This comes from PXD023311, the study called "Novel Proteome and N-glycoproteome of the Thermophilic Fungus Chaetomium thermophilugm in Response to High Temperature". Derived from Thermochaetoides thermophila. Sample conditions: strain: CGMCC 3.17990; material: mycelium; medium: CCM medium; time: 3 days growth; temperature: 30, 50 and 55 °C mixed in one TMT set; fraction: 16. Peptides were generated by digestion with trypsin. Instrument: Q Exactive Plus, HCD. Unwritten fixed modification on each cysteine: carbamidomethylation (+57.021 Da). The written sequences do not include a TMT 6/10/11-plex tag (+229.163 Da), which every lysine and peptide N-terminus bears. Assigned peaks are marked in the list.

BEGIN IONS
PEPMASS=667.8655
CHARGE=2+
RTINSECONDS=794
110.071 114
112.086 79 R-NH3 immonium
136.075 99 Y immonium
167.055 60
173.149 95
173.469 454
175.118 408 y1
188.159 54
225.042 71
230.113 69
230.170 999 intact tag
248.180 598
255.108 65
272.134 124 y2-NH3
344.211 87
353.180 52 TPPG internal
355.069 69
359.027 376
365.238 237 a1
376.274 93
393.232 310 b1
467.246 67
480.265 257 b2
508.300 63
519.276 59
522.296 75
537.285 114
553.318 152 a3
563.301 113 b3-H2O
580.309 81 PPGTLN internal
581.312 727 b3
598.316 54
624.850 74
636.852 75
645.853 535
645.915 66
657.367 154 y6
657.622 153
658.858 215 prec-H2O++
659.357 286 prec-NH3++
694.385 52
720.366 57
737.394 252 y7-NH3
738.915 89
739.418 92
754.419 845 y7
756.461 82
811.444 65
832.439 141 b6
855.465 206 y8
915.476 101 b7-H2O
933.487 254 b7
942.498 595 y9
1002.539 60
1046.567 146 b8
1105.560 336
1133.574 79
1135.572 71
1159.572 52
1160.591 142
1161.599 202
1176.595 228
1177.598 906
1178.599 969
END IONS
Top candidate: YSTPPGTLNR 99%
Modifications: only the fixed ones
Share of listed intensity explained: 49%
Cleavages seen: 8 of 9
From protein: Putative kinesin family protein (CTHT_0004430, G0RZW3)
Position in protein: 205-214